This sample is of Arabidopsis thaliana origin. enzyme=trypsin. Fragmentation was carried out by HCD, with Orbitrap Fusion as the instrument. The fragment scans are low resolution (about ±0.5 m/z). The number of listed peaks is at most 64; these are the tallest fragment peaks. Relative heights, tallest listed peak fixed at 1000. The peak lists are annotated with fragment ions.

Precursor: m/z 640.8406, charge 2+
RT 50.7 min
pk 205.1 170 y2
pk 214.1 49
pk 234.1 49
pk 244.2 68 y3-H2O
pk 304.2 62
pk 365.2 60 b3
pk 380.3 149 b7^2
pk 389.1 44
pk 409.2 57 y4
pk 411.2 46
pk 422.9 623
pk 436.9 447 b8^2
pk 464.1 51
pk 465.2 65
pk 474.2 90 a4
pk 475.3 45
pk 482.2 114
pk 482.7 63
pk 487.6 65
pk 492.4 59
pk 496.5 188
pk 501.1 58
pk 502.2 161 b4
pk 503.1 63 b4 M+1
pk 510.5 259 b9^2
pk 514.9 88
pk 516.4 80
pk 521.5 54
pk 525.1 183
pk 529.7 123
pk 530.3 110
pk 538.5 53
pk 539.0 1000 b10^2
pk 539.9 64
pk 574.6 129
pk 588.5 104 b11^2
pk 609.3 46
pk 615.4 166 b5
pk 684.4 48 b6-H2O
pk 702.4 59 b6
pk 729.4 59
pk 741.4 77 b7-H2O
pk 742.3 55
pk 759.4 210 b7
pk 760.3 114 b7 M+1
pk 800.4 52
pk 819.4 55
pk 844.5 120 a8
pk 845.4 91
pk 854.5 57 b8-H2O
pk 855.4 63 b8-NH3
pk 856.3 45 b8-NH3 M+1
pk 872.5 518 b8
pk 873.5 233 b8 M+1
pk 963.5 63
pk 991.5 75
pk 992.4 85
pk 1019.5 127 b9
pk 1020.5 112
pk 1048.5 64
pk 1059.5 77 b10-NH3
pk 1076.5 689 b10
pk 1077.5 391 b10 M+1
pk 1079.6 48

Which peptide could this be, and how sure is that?
LNHHLSGLFGVS [0.99]